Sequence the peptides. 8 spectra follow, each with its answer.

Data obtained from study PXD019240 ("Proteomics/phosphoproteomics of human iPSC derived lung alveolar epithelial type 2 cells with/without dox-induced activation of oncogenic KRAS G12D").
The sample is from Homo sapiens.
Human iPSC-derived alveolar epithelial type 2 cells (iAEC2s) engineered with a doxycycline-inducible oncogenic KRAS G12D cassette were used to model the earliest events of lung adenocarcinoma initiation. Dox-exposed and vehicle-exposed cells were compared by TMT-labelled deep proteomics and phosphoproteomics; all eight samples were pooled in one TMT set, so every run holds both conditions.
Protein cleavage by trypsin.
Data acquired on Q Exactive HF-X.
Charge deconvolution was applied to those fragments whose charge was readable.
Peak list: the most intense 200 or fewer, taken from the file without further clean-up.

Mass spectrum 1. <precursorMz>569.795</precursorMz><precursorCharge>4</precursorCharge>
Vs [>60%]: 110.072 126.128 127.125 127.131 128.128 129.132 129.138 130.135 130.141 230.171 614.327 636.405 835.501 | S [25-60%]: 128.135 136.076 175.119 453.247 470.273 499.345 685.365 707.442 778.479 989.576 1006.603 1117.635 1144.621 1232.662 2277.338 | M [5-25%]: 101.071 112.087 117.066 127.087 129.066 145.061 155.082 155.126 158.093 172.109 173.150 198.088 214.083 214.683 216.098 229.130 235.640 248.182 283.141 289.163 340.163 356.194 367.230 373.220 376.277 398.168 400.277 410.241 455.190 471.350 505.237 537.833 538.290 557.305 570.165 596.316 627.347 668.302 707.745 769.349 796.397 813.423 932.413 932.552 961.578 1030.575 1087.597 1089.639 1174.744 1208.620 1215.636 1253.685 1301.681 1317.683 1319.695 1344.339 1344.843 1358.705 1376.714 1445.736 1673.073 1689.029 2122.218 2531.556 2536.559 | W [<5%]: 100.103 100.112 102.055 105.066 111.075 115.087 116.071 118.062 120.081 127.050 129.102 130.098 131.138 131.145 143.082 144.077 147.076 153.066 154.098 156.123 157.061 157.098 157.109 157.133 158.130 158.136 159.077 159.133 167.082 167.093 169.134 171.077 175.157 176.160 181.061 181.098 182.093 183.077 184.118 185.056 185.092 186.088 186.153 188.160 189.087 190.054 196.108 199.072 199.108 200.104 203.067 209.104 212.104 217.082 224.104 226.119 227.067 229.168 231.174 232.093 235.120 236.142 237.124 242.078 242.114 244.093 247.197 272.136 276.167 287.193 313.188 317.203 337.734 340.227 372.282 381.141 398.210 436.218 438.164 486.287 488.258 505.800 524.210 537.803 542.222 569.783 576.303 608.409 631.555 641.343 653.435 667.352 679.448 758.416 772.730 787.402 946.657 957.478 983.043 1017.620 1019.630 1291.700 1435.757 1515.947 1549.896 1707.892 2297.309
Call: [TMT6plex]-GLVHAAGPGQDSGSQAGSPPTR
How sure: near certain
Chemical formula: C92[13C]4H155N30[15N]O33
Matched intensity: 76%
Taxon: Homo sapiens
Precursor neutral mass: 2275.151 Da
Peaks accounted for: 835.501 = b7 | 129.132 = reporter | 636.405 = b4 | 127.131 = reporter | 128.128 = reporter | 614.327 = y6 | 110.072 = imm(H) | 127.125 = reporter | 230.171 = intact tag | 126.128 = reporter | 129.138 = reporter | 130.135 = reporter | 130.141 = reporter | 499.345 = b3 | 707.442 = b5 | 470.273 = y4 | 778.479 = b6 | 685.365 = y7 | 128.135 = reporter | 989.576 = b9 | 1117.635 = b10 | 1232.662 = b11 | 175.119 = y1 | 453.247 = y4-17 | 101.071 = imm(Q) | 400.277 = b2 | 373.220 = y3 | 235.640 = y4^2+ | 283.141 = internal PGQ | 1215.636 = b11-17 | 1445.736 = b14-18 | 216.098 = internal SQ | 398.168 = internal PGQD | 557.305 = y5 | 1301.681 = b12-18 | 1376.714 = b13 | 1089.639 = a10 | 1319.695 = b12 | 145.061 = internal SG | 1358.705 = b13-18 | 155.082 = internal GP | 471.350 = a3 | 961.578 = a9 | 813.423 = y8 | 172.109 = internal QA-28 | 596.316 = y6-18 | 340.163 = internal GPGQ | 129.066 = internal AG | 932.552 = b8 | 356.194 = y3-17 | 158.093 = y1-17 | 214.083 = internal SGS-18 | 198.088 = internal SQ-18 | 127.087 = internal GP-28 | 112.087 = imm(R-17) | 117.066 = internal SG-28 | 224.104 = internal GSP-18 | 276.167 = y2 | 231.174 = intact tag 13C | 127.050 = internal SG-18 | 372.282 = a2 | 398.210 = y8-18^2+ | 111.075 = imm(H) 13C | 185.056 = internal DS-18 | 131.138 = reporter | 1291.700 = a12 | 212.104 = internal GPG | 608.409 = a4 | 131.145 = reporter | 244.093 = internal QD | 287.193 = b1 | 200.104 = internal QA | 236.142 = y4^2+ 13C | 679.448 = a5 | 209.104 = internal HA | 226.119 = internal AGP | 185.092 = internal SP | 232.093 = internal SGS | 542.222 = internal PGQDSG | 199.108 = internal PT | 181.098 = internal PT-18 | 115.087 = internal AA-28 | 186.088 = internal GQ | 157.098 = internal SP-28 | 167.082 = internal SP-18 | 667.352 = y7-18 | 486.287 = b9-18^2+ | 787.402 = b15-18^2+ | 203.067 = internal DS | 957.478 = y10 | 157.109 = y1-18 | 143.082 = internal AA | 242.114 = internal GSP

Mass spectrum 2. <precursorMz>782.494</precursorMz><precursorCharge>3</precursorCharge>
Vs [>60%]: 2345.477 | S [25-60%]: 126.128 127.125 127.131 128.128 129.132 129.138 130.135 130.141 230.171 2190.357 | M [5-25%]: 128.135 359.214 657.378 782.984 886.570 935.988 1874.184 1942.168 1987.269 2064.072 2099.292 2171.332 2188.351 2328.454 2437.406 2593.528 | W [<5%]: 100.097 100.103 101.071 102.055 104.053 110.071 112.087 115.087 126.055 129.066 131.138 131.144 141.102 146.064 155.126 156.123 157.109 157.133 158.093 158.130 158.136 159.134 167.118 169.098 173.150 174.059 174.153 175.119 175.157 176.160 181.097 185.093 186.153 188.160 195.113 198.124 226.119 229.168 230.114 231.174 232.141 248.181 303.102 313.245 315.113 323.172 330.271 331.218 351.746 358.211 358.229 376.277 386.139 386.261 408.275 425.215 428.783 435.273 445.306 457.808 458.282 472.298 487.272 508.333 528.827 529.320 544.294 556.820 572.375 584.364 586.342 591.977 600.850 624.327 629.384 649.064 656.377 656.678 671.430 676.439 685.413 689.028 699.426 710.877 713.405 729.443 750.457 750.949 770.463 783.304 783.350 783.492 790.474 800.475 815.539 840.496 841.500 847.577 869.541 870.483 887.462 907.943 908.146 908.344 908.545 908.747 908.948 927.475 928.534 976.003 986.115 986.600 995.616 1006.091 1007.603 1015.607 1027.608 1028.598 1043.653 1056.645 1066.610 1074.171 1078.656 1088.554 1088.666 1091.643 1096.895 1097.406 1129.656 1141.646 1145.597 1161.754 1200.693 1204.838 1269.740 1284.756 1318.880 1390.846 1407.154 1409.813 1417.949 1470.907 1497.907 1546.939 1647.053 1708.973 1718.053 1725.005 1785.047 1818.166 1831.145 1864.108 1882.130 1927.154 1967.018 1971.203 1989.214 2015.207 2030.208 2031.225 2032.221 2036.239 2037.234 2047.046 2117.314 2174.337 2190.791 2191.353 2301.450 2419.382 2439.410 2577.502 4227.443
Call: [TMT6plex]-EIGGLTQVNK[TMT6plex]NK[TMT6plex]K[TMT6plex]
How sure: very likely
Chemical formula: C93[13C]16H189N23[15N]4O28
Matched intensity: 60%
Taxon: Homo sapiens
Precursor neutral mass: 2344.460 Da
Peaks accounted for: 2345.477 = precursor | 129.132 = reporter | 127.131 = reporter | 128.128 = reporter | 127.125 = reporter | 130.141 = reporter | 126.128 = reporter | 129.138 = reporter | 130.135 = reporter | 230.171 = intact tag | 128.135 = reporter | 359.214 = b1 | 1874.184 = y11 | 1987.269 = y12 | 331.218 = a1 | 1318.880 = y5 | 376.277 = y1 | 472.298 = b2 | 231.174 = intact tag 13C | 131.138 = reporter | 847.577 = y3 | 586.342 = b4 | 928.534 = b7 | 699.426 = b5 | 1417.949 = y6 | 800.475 = b6 | 131.144 = reporter | 1141.646 = b9 | 1204.838 = y4 | 529.320 = b3 | 1647.053 = y8 | 671.430 = a5 | 101.071 = imm(Q) | 102.055 = imm(E) | 1027.608 = b8

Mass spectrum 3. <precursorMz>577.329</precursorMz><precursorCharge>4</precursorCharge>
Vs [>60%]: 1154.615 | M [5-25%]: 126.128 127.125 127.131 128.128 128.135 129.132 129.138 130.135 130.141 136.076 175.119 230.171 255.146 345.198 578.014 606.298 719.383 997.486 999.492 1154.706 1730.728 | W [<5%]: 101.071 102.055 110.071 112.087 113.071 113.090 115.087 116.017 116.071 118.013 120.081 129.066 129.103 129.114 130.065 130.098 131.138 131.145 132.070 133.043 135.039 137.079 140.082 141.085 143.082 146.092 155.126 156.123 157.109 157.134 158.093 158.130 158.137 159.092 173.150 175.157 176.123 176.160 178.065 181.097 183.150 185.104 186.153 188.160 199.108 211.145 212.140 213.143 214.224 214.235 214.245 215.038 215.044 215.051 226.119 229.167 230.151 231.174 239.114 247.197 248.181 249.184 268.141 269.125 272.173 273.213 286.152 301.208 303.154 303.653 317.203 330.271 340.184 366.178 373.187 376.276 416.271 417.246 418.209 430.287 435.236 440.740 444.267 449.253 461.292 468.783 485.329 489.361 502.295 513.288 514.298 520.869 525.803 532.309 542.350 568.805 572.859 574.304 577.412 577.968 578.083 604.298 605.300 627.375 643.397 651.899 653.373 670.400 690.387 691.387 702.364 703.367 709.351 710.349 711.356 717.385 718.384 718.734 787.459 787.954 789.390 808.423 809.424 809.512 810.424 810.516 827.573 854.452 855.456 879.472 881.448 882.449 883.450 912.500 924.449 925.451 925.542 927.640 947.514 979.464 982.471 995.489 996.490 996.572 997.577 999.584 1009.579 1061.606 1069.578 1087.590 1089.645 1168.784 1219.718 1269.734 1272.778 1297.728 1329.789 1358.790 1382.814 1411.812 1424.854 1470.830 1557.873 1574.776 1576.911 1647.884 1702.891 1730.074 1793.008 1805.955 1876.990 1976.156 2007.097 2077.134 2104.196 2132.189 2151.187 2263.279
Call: [TMT6plex]-ALAGTC[Carbamidomethyl]QRPLLPERPLER
How sure: very likely
Chemical formula: C97[13C]4H173N30[15N]O28S
Matched intensity: 38%
Taxon: Homo sapiens
Precursor neutral mass: 2305.287 Da
Peaks accounted for: 129.132 = reporter | 128.128 = reporter | 127.131 = reporter | 130.135 = reporter | 130.141 = reporter | 129.138 = reporter | 127.125 = reporter | 126.128 = reporter | 230.171 = intact tag | 128.135 = reporter | 175.119 = y1 | 1219.718 = y10 | 514.298 = y4 | 112.087 = imm(R-17) | 273.213 = a1 | 1297.728 = b10 | 158.093 = y1-17 | 542.350 = b4 | 1269.734 = a10 | 133.043 = imm(C(cam)) | 131.138 = reporter | 301.208 = b1 | 231.174 = intact tag 13C | 101.071 = imm(Q) | 1069.578 = b8-18 | 485.329 = b3 | 879.472 = y7-17 | 131.145 = reporter | 1087.590 = b8 | 2132.189 = b17 | 670.400 = y5 | 643.397 = b5 | 2104.196 = a17 | 176.123 = y1 13C | 157.109 = y1-18 | 1009.579 = y8 | 1793.008 = b14 | 286.152 = y2-18 | 653.373 = y5-17 | 102.055 = imm(E) | 1358.790 = y11-17 | 417.246 = y3 | 113.090 = imm(R-17) 13C | 129.114 = imm(R)

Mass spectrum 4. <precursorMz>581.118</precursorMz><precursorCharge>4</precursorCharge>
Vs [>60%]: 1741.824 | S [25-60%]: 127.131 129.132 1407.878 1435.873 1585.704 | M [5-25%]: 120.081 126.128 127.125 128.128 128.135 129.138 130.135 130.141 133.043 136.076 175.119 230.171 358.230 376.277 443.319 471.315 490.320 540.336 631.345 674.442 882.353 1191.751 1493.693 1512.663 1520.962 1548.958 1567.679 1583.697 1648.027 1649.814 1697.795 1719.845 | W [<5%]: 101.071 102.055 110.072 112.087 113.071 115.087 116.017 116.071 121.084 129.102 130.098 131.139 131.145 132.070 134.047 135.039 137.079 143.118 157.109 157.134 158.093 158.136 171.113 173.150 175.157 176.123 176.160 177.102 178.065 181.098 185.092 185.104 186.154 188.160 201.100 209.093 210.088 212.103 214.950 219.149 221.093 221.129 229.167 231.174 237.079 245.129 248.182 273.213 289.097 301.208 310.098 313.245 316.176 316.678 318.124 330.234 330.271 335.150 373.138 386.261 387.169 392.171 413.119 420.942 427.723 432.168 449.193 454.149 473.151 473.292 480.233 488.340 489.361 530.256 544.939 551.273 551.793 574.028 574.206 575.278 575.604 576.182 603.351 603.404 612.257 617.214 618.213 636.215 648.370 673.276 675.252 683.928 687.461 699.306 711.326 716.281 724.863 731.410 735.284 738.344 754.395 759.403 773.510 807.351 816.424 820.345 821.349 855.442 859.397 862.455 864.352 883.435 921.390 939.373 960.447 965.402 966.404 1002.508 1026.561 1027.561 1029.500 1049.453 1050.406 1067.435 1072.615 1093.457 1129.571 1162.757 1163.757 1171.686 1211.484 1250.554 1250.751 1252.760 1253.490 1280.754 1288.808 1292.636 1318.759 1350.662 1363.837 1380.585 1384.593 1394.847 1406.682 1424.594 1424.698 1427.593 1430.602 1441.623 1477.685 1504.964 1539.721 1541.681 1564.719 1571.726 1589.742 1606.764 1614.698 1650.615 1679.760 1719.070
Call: [TMT6plex]-SK[TMT6plex]K[TMT6plex]C[Carbamidomethyl]PFIVALNK[TMT6plex]
How sure: near certain
Chemical formula: C96[13C]16H189N21[15N]4O24S
Matched intensity: 45%
Taxon: Homo sapiens
Precursor neutral mass: 2320.443 Da
Peaks accounted for: 1407.878 = a6 | 1435.873 = b6 | 129.132 = reporter | 127.131 = reporter | 128.128 = reporter | 127.125 = reporter | 230.171 = intact tag | 130.135 = reporter | 129.138 = reporter | 130.141 = reporter | 126.128 = reporter | 1548.958 = b7 | 128.135 = reporter | 1520.962 = a7 | 120.081 = imm(F) | 490.320 = y2 | 376.277 = y1 | 133.043 = imm(C(cam)) | 1648.027 = b8 | 674.442 = y4 | 1191.751 = b4 | 603.404 = y3 | 773.510 = y5 | 231.174 = intact tag 13C | 131.139 = reporter | 1288.808 = b5 | 1163.757 = a4 | 131.145 = reporter | 121.084 = imm(F) 13C | 473.292 = y2-17 | 1719.070 = b9 | 134.047 = imm(C(cam)) 13C

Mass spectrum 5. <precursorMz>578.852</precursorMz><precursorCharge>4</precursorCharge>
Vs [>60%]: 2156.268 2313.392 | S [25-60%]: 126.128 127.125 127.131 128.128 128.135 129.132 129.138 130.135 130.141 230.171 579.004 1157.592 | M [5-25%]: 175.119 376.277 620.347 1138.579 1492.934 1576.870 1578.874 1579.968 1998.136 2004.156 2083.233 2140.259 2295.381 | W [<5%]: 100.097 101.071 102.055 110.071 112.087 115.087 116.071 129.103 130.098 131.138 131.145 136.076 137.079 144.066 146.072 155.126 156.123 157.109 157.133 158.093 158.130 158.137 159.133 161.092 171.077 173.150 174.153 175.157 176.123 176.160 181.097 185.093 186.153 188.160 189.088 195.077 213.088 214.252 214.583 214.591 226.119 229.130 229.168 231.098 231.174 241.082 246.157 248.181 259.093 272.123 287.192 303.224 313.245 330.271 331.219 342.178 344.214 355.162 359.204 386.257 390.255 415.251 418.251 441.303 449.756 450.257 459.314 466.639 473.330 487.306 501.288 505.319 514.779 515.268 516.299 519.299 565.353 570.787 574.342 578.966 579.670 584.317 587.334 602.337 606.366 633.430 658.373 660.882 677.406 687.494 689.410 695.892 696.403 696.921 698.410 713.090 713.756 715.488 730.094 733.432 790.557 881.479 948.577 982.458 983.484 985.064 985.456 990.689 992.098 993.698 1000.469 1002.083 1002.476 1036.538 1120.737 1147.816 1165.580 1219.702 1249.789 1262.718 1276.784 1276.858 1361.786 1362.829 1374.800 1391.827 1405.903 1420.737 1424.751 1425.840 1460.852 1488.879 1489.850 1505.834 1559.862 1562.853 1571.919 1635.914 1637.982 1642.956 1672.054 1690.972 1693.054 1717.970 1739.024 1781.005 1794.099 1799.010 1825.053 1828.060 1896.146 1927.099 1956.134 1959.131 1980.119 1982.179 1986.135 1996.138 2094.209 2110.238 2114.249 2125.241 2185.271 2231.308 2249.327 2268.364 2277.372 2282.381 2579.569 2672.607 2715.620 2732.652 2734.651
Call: [TMT6plex]-TSTTLSSEEK[TMT6plex]GK[TMT6plex]K[TMT6plex]
How sure: very likely
Chemical formula: C89[13C]16H182N20[15N]4O32
Matched intensity: 48%
Taxon: Homo sapiens
Precursor neutral mass: 2311.379 Da
Peaks accounted for: 129.132 = reporter | 128.128 = reporter | 127.131 = reporter | 127.125 = reporter | 130.141 = reporter | 130.135 = reporter | 126.128 = reporter | 129.138 = reporter | 230.171 = intact tag | 128.135 = reporter | 1579.968 = y8 | 376.277 = y1 | 1492.934 = y7 | 620.347 = b4 | 1276.858 = y5 | 1982.179 = y12 | 1147.816 = y4 | 231.174 = intact tag 13C | 131.138 = reporter | 1794.099 = y10 | 1693.054 = y9 | 331.219 = b1 | 519.299 = b3 | 131.145 = reporter | 733.432 = b5 | 790.557 = y3 | 418.251 = b2 | 602.337 = b4-18 | 1405.903 = y6 | 102.055 = imm(E) | 303.224 = a1 | 1036.538 = b8 | 501.288 = b3-18 | 1165.580 = b9 | 390.255 = a2

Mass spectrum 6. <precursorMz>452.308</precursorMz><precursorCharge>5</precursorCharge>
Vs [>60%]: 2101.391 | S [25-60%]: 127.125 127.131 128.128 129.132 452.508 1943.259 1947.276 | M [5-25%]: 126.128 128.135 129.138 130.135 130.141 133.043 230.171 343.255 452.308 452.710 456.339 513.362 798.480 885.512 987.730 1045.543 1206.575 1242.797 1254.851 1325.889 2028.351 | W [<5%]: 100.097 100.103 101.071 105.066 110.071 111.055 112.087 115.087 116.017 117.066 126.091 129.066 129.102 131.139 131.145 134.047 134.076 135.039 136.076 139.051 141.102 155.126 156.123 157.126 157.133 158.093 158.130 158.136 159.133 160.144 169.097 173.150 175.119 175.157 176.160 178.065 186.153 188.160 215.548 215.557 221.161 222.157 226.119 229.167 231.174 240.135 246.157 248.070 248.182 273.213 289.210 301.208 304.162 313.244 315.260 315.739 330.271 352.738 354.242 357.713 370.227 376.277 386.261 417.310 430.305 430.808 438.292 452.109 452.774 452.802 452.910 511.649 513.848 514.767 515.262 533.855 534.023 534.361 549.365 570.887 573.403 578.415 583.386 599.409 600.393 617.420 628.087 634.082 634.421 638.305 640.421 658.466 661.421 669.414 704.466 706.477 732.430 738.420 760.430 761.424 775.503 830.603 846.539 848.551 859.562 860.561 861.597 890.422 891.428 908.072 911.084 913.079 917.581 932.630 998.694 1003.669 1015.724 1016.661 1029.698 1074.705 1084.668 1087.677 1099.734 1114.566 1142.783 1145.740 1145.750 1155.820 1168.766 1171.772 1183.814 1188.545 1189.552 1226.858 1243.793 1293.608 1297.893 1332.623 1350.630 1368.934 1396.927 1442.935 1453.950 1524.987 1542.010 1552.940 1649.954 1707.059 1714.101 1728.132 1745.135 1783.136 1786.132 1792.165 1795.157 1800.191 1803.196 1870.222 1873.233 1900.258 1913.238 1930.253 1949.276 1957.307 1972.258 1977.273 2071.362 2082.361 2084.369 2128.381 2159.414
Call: [TMT6plex]-AK[TMT6plex]K[TMT6plex]PAAAAGAK[TMT6plex]K[TMT6plex]
How sure: very likely
Chemical formula: C89[13C]20H190N21[15N]5O23
Matched intensity: 49%
Taxon: Homo sapiens
Precursor neutral mass: 2256.504 Da
Peaks accounted for: 127.131 = reporter | 127.125 = reporter | 129.132 = reporter | 128.128 = reporter | 452.508 = precursor^5+ 13C | 126.128 = reporter | 452.308 = precursor^5+ | 130.141 = reporter | 130.135 = reporter | 230.171 = intact tag | 129.138 = reporter | 128.135 = reporter | 452.710 = precursor^5+ 13C2 | 1242.797 = y9 | 1325.889 = b7 | 1254.851 = b6 | 987.730 = a3 | 376.277 = y1 | 1003.669 = y6 | 1074.705 = y7 | 1453.950 = b9 | 1183.814 = b5 | 1015.724 = b3 | 932.630 = y5 | 1297.893 = a7 | 1226.858 = a6 | 861.597 = y4 | 1396.927 = b8 | 1155.820 = a5 | 231.174 = intact tag 13C | 998.694 = b3-17 | 452.910 = precursor^5+ 13C3 | 658.466 = b2 | 1145.740 = y8 | 131.139 = reporter | 131.145 = reporter | 301.208 = b1 | 1524.987 = b10 | 1368.934 = a8 | 273.213 = a1 | 1957.307 = y11 | 534.023 = y10^3+ | 1243.793 = y9 13C | 628.087 = b11^3+

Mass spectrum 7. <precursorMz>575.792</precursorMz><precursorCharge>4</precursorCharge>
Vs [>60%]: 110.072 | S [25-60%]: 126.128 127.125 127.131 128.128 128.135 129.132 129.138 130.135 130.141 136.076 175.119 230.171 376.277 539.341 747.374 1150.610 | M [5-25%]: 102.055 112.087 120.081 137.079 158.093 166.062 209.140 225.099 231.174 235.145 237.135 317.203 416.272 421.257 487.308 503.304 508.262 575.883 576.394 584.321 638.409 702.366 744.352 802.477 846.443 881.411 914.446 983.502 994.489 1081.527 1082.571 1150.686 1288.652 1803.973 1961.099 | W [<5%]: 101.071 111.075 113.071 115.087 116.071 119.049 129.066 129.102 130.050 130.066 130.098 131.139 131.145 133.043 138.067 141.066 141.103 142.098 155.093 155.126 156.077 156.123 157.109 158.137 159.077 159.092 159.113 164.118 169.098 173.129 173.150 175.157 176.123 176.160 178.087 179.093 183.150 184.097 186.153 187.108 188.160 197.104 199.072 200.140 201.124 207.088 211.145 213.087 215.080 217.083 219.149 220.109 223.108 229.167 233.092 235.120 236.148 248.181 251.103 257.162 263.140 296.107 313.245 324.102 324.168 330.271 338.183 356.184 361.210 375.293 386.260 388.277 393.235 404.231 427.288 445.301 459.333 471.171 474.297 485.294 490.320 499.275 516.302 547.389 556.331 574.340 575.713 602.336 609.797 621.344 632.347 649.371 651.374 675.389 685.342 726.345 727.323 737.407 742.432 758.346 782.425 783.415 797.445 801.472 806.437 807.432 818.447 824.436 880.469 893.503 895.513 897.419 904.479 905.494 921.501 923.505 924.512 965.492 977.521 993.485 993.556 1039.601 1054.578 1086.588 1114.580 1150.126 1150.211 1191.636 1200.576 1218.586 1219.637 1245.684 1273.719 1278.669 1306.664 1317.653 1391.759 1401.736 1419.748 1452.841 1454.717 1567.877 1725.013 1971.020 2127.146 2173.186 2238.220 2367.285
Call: [TMT6plex]-SVSEDVHVHSLHC[Carbamidomethyl]YFVR
How sure: near certain
Chemical formula: C99[13C]4H155N28[15N]O29S
Matched intensity: 67%
Taxon: Homo sapiens
Precursor neutral mass: 2299.139 Da
Peaks accounted for: 110.072 = imm(H) | 230.171 = intact tag | 129.132 = reporter | 128.128 = reporter | 136.076 = imm(Y) | 127.131 = reporter | 127.125 = reporter | 130.135 = reporter | 747.374 = b5 | 126.128 = reporter | 130.141 = reporter | 129.138 = reporter | 128.135 = reporter | 175.119 = y1 | 744.352 = y5 | 983.502 = b7 | 881.411 = y6 | 846.443 = b6 | 237.135 = internal VH | 584.321 = y4 | 209.140 = internal VH-28 | 994.489 = y7 | 1081.527 = y8 | 112.087 = imm(R-17) | 1288.652 = b10-18 | 421.257 = y3 | 416.272 = b2 | 1082.571 = b8 | 225.099 = internal HS | 231.174 = intact tag 13C | 317.203 = b1 | 120.081 = imm(F) | 137.079 = imm(Y) 13C | 158.093 = y1-17 | 503.304 = b3 | 102.055 = imm(E) | 133.043 = imm(C(cam)) | 632.347 = b4 | 1218.586 = y9 | 296.107 = internal C[Carbamidomethyl]Y-28 | 324.102 = internal C[Carbamidomethyl]Y | 1219.637 = b9 | 111.075 = imm(H) 13C | 1306.664 = b10 | 609.797 = y9^2+ | 324.168 = internal VHS | 471.171 = internal C[Carbamidomethyl]YF | 1454.717 = y11 | 257.162 = y2-17 | 1401.736 = b11-18 | 159.113 = internal VS-28 | 338.183 = internal HSL | 1391.759 = a11 | 1419.748 = b11 | 131.139 = reporter | 485.294 = b3-18 | 1317.653 = y10 | 388.277 = a2 | 1200.576 = y9-18 | 199.072 = internal SE-18 | 1191.636 = a9 | 207.088 = internal HS-18 | 404.231 = y3-17 | 187.108 = internal VS | 131.145 = reporter | 201.124 = internal SL | 176.123 = y1 13C | 217.083 = internal SE | 818.447 = a6 | 197.104 = internal HS-28 | 173.129 = internal SL-28 | 1278.669 = a10 | 169.098 = internal VS-18 | 1054.578 = a8 | 965.492 = b7-18 | 727.323 = y5-17 | 157.109 = y1-18

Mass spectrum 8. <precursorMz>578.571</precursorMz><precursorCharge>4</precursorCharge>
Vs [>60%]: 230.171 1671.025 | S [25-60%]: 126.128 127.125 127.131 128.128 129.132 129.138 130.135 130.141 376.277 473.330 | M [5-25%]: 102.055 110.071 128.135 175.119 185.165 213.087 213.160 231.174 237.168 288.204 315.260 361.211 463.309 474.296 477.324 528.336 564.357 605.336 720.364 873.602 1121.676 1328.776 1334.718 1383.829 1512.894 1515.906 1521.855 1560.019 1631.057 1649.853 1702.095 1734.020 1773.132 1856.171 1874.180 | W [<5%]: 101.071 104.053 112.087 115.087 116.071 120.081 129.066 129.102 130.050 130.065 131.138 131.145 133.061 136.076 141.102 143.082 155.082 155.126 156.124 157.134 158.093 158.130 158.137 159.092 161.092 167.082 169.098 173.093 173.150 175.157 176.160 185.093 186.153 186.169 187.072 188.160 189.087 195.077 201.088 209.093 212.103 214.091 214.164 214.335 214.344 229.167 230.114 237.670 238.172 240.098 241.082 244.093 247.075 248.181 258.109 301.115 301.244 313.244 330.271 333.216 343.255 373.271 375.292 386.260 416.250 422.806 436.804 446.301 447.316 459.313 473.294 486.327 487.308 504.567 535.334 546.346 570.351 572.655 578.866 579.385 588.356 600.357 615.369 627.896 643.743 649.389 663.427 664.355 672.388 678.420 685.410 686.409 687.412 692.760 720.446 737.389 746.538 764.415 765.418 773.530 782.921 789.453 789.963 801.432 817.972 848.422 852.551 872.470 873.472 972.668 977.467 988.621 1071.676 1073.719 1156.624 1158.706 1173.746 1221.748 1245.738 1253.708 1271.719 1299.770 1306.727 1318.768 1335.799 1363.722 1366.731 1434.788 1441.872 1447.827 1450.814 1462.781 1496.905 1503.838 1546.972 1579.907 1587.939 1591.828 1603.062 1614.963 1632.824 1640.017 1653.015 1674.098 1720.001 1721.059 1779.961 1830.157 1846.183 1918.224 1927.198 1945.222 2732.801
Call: [TMT6plex]-MIMDQEK[TMT6plex]QEGVSTK[TMT6plex]
How sure: near certain
Chemical formula: C90[13C]12H174N21[15N]3O31S2
Matched intensity: 48%
Taxon: Homo sapiens
Precursor neutral mass: 2310.255 Da
Peaks accounted for: 230.171 = intact tag | 129.132 = reporter | 127.131 = reporter | 127.125 = reporter | 128.128 = reporter | 126.128 = reporter | 129.138 = reporter | 130.141 = reporter | 130.135 = reporter | 376.277 = y1 | 128.135 = reporter | 564.357 = y3 | 474.296 = b2 | 720.364 = b4 | 102.055 = imm(E) | 361.211 = b1 | 477.324 = y2 | 605.336 = b3 | 1334.718 = b7 | 231.174 = intact tag 13C | 101.071 = imm(Q) | 104.053 = imm(M) | 1591.828 = b9 | 1306.727 = a7 | 1462.781 = b8 | 720.446 = y5 | 131.138 = reporter | 333.216 = a1 | 848.422 = b5 | 1434.788 = a8 | 663.427 = y4 | 131.145 = reporter | 446.301 = a2 | 546.346 = y3-18 | 459.313 = y2-18 | 977.467 = b6